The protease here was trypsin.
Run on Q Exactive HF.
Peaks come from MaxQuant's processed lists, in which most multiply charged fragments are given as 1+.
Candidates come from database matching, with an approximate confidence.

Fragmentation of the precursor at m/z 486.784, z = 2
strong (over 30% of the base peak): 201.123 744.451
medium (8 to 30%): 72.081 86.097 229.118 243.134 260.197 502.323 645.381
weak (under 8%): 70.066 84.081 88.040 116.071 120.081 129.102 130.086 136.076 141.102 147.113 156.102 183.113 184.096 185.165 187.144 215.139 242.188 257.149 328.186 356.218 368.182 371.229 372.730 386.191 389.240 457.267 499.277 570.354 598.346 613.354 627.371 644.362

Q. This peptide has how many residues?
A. 8 residues in total.

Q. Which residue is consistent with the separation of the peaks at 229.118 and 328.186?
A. Measured gap 99.068 versus residue mass 99.068: a match to valine (V).

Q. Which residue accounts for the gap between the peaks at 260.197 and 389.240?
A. Observed difference: 129.043. Matching residue: glutamate (E). Residue mass: 129.043.

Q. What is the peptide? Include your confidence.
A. DIVE[Methyl]LELK, probability 0.90

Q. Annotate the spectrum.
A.
147.113 y1
260.197 y2
389.240 y3
502.323 y4
645.381 y5
744.451 y6
372.730 y6++
229.118 b2
328.186 b3
129.102 y1-H2O
130.086 y1-NH3
242.188 y2-H2O
371.229 y3-H2O
627.371 y5-H2O
88.040 a1
201.123 a2
215.139 int(VE[Methyl]-CO)
243.134 int(VE[Methyl])
257.149 int(E[Methyl]L)
356.218 int(IVE[Methyl])
368.182 int(E[Methyl]LE-H2O)
386.191 int(E[Methyl]LE)
499.277 int(E[Methyl]LEL)
72.081 imm. V
84.081 imm. K-NH3
86.097 imm. L/I